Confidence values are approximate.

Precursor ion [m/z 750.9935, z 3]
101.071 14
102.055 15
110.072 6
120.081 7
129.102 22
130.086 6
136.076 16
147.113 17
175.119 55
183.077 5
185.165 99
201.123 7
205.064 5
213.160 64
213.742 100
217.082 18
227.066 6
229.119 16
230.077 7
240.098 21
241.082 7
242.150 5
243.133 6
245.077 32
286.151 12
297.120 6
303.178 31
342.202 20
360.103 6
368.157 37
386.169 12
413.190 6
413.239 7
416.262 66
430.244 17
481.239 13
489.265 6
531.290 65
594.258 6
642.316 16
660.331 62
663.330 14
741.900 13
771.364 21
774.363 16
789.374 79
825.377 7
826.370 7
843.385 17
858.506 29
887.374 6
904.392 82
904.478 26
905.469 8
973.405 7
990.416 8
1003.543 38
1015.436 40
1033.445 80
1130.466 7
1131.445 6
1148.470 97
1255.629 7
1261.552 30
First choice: VLEANDGSGM(+15.99)LDEDEEDLQR
Match confidence: near certain
Modifications: oxidation on M10
Molecular formula: C89H143N25O41S
Mass error: -0.3 ppm
Matched intensity: 70%
Backbone bonds with an ion: 15 of 19
Organism: Homo sapiens
Annotation:
101.071 14 Q immonium
102.055 15 E immonium
110.072 6 unknown
120.081 7 unknown
129.102 22 unknown
130.086 6 unknown
136.076 16 unknown
147.113 17 unknown
175.119 55 y1
183.077 5 unknown
185.165 99 a2
201.123 7 int(LD-CO)
205.064 5 int(GM(+15.99))
213.160 64 b2
213.742 100 unknown
217.082 18 int(DE-CO)
227.066 6 int(DE-H2O)
229.119 16 int(LD)
230.077 7 int(ND)
240.098 21 unknown
241.082 7 unknown
242.150 5 int(LQ)
243.133 6 int(LE)
245.077 32 int(DE)
286.151 12 y2-NH3
297.120 6 unknown
303.178 31 y2
342.202 20 b3
360.103 6 int(DED)
368.157 37 unknown
386.169 12 unknown
413.190 6 unknown
413.239 7 b4
416.262 66 y3
430.244 17 unknown
481.239 13 unknown
489.265 6 unknown
531.290 65 y4
594.258 6 unknown
642.316 16 b6
660.331 62 y5
663.330 14 unknown
741.900 13 unknown
771.364 21 y6-H2O
774.363 16 unknown
789.374 79 y6
825.377 7 b9-H2O
826.370 7 unknown
843.385 17 b9
858.506 29 unknown
887.374 6 y7-NH3
904.392 82 y7
904.478 26 unknown
905.469 8 unknown
973.405 7 unknown
990.416 8 b10
1003.543 38 unknown
1015.436 40 y8-H2O
1033.445 80 y8
1130.466 7 y9-H2O
1131.445 6 y9-NH3
1148.470 97 y9
1255.629 7 unknown
1261.552 30 y10

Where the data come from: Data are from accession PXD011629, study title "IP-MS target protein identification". The sample: material: SDS-PAGE gel band of immunoprecipitate; treatment: immunoprecipitation with monoclonal antibody; extract: antibody pull-down, in-gel digest. The proteins underwent trypsin digestion. The data were collected using HCD fragmentation.